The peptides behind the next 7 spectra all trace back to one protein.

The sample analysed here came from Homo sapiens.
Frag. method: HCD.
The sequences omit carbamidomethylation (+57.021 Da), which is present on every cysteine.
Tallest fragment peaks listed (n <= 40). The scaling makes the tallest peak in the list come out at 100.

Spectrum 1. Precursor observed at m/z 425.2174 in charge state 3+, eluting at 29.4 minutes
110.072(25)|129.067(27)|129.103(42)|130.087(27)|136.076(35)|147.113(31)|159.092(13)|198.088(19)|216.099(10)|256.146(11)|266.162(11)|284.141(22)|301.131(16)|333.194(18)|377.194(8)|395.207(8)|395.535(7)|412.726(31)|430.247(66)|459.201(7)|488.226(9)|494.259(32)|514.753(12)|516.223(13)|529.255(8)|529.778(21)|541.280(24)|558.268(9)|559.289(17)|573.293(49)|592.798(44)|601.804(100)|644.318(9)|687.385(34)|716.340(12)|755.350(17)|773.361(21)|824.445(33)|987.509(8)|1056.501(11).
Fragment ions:
y1 147.11
y2 333.19
y3 430.25
y4 559.29
y5 687.39
y6 824.45
y6²⁺ 412.73
y7 987.51
y7²⁺ 494.26
y8²⁺ 529.78
y9²⁺ 573.29
y10²⁺ 601.80
b2 129.07
b3 216.10
y1-H2O 129.10
y1-NH3 130.09
y4-H2O 541.28
y10-H2O²⁺ 592.80
b3-H2O 198.09
internal-PW-CO 256.15
internal-HK 266.16
internal-PW 284.14
internal-YH 301.13
internal-HKE-H2O 377.19
internal-HKE 395.21
internal-SAYH 459.20
internal-YHKE 558.27
H immonium 110.07
Y immonium 136.08
W immonium 159.09
Peptide: AGSAYHKEPWK
ID confidence: 99%
Other contenders: n/a

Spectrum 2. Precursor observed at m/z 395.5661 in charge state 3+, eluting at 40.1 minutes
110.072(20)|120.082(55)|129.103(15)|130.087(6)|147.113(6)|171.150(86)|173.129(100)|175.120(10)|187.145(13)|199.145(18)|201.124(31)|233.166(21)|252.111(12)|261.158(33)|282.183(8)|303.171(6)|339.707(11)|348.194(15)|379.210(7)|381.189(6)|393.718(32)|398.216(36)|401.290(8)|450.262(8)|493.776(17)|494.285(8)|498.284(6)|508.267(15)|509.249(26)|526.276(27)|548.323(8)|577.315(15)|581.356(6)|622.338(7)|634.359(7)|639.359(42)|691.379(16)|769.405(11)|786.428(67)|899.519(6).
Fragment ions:
y1 147.11
y2 261.16
y3 398.22
y4 526.28
y5 639.36
y6 786.43
y6²⁺ 393.72
y7 899.52
y7²⁺ 450.26
y8²⁺ 493.78
b2 199.15
y1-H2O 129.10
y1-NH3 130.09
y3-NH3 381.19
y4-H2O 508.27
y4-NH3 509.25
y5-NH3 622.34
y6-NH3 769.41
a2 171.15
internal-SL-CO 173.13
internal-SL 201.12
internal-HN 252.11
internal-SLF 348.19
internal-LQH 379.21
H immonium 110.07
F immonium 120.08
Peptide: VVSLFLQHNK
ID confidence: 99%
Other contenders: n/a

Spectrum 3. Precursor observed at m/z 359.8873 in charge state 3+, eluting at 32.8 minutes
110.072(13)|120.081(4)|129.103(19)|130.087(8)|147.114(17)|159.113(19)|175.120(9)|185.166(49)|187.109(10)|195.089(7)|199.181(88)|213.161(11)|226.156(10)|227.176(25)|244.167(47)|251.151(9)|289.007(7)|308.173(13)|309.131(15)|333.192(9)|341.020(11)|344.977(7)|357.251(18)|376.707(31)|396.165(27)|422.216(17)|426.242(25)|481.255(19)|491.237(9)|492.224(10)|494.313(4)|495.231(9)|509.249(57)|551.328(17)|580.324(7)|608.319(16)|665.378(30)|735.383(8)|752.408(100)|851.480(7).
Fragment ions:
y1 147.11
y2 244.17
y3 357.25
y4 494.31
y5 551.33
y6 665.38
y6²⁺ 333.19
y7 752.41
y7²⁺ 376.71
y8 851.48
y8²⁺ 426.24
b2 227.18
y1-H2O 129.10
y1-NH3 130.09
y2-H2O 226.16
y7-NH3 735.38
a2 199.18
internal-VS-CO 159.11
internal-LV-CO 185.17
internal-VS 187.11
internal-GH 195.09
internal-LV 213.16
internal-HL 251.15
internal-GHL 308.17
internal-NGH 309.13
internal-SNGH 396.17
internal-NGHL 422.22
H immonium 110.07
Peptide: LLVSNGHLPK
ID confidence: 99%
Other contenders: n/a

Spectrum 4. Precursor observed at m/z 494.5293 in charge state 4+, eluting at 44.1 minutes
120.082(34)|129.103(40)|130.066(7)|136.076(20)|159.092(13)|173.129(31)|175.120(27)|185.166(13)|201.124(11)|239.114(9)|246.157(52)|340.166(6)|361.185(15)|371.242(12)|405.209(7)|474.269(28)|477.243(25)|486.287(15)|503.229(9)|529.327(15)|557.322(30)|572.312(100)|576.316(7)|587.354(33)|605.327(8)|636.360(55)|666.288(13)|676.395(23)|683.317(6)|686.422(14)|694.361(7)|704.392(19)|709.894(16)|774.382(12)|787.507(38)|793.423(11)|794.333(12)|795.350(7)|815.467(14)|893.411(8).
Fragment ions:
y1 175.12
y3 405.21
y5 605.33
y7 815.47
y8²⁺ 486.29
y10²⁺ 572.31
y11²⁺ 636.36
y12²⁺ 709.89
b3 371.24
b4 557.32
b5 704.39
a4 529.33
a5 676.40
internal-LS-CO 173.13
internal-LS 201.12
F immonium 120.08
W immonium 159.09
Peptide: RITWFKGDRPLSLTER
ID confidence: 99%
Other contenders: n/a

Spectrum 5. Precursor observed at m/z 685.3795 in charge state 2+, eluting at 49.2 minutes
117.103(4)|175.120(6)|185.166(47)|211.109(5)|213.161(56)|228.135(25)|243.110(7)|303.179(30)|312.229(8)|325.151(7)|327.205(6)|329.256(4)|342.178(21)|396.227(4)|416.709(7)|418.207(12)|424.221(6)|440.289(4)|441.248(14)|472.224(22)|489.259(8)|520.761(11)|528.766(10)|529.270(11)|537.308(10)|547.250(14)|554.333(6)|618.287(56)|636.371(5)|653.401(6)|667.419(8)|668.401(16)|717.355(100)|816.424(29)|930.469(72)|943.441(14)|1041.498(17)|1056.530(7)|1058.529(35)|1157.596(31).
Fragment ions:
y1 175.12
y3 303.18
y4 418.21
y5 547.25
y6 618.29
y7 717.36
y8 816.42
y9 930.47
y10 1058.53
y11 1157.60
b2 213.16
b3 312.23
b4 440.29
b5 554.33
b6 653.40
y10-NH3 1041.50
y10-H2O²⁺ 520.76
b5-NH3 537.31
b6-NH3 636.37
a2 185.17
internal-VQ 228.14
internal-QN 243.11
internal-VVQ 327.21
internal-VQN 342.18
internal-VVQN 441.25
Peptide: LVVQNVVAEDAGR
ID confidence: 99%
Other contenders: n/a

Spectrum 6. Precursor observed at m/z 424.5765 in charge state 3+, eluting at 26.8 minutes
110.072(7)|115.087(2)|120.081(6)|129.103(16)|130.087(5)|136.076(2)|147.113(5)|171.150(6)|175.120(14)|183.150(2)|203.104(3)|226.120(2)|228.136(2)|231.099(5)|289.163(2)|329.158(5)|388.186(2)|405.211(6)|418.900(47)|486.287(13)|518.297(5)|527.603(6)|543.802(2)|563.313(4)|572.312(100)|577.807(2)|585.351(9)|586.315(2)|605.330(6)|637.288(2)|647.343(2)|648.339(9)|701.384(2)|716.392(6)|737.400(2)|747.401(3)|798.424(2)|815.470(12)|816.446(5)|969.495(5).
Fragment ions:
y1 175.12
y3 405.21
y4 518.30
y5 605.33
y7 815.47
y8²⁺ 486.29
y9²⁺ 543.80
y10²⁺ 572.31
y3-NH3 388.19
y6-NH3 701.38
y10-H2O²⁺ 563.31
b7-NH3 737.40
p-NH3³⁺ 418.90
internal-TE-CO 203.10
internal-TE 231.10
internal-GDR 329.16
Peptide: KGDRPLSLTER
ID confidence: 99%
Other contenders: n/a

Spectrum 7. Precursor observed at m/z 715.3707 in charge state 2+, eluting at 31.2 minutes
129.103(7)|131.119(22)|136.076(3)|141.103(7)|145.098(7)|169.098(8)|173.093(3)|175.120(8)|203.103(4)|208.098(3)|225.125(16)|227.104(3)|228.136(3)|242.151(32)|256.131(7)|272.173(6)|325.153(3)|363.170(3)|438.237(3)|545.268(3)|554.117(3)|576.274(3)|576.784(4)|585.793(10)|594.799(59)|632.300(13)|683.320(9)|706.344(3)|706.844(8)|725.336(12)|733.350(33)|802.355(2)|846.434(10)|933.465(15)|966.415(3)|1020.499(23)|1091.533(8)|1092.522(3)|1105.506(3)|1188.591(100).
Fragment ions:
y1 175.12
y5 545.27
y6 632.30
y7 733.35
y8 846.43
y9 933.47
y10 1020.50
y11 1091.53
y12 1188.59
y12²⁺ 594.80
b2 242.15
y12-H2O²⁺ 585.79
b2-NH3 225.13
internal-PA-CO 141.10
internal-PA 169.10
internal-PE 227.10
internal-PAS 256.13
Peptide: LQPASSLTSGSPER
ID confidence: 99%
Other contenders: n/a

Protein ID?
Leucine-rich repeats and immunoglobulin-like domains protein 1 (LRIG1, Q96JA1).

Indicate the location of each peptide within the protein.
VVSLFLQHNK (117-126), RITWFKGDRPLSLTER (723-738), KGDRPLSLTER (728-738), LVVQNVVAEDAGR (748-760), AGSAYHKEPWK (899-909), LQPASSLTSGSPER (1036-1049), LLVSNGHLPK (1055-1064).

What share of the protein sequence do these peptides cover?
7% (74 of 1093 residues).